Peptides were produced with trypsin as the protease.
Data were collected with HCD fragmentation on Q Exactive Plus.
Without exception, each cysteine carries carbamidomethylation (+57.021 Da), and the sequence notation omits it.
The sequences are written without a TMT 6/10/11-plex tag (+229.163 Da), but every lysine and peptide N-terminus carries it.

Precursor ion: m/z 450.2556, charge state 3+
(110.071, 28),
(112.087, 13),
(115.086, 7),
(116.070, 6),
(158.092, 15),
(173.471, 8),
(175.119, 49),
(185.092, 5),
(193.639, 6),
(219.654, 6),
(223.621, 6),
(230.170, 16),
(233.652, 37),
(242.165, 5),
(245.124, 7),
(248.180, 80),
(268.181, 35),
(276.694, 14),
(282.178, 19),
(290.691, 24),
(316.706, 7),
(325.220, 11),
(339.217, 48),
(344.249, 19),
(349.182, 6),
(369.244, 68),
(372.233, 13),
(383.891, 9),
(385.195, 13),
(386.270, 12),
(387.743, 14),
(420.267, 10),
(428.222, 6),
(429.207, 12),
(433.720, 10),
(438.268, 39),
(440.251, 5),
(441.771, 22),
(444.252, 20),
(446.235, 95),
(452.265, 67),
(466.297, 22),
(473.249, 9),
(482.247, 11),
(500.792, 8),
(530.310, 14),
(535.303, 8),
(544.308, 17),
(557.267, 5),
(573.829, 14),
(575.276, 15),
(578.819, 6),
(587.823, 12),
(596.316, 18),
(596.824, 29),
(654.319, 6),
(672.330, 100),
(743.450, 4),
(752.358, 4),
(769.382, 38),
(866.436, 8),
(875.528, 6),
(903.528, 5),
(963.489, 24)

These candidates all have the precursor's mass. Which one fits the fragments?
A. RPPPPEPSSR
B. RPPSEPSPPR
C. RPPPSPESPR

Choice A, RPPPPEPSSR. b and y ion matches: 23 for A, 12 for B and 14 for C.

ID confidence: confident, 99%
Fragment matches: 672.330 is y6, 446.235 is y4, 452.265 is b6^2, 175.119 is y1, 339.217 is b4^2, 769.382 is y7, 233.652 is b2-NH3^2, 963.489 is y9, 290.691 is b3^2, 466.297 is b2-NH3, 444.252 is p-H2O^3, 282.178 is b3-NH3^2, 544.308 is b8^2, 230.170 is cleaved tag, 158.092 is y1-NH3, 575.276 is y5, 387.743 is b5^2, 385.195 is y7^2, 112.087 is Imm-R-NH3, 429.207 is y4-NH3, 587.823 is b9^2, 386.270 is b1, 482.247 is y9^2, 433.720 is y8^2, 500.792 is b7^2, 535.303 is b8-H2O^2, 866.436 is y8, 245.124 is y2-NH3, 223.621 is y4^2, 875.528 is a6, 654.319 is y6-H2O, 349.182 is y3, 193.639 is b1^2, 578.819 is b9-H2O^2, 428.222 is y4-H2O, 242.165 is b2^2, 185.092 is internal-PS, 903.528 is b6, 557.267 is y5-H2O, 752.358 is y7-NH3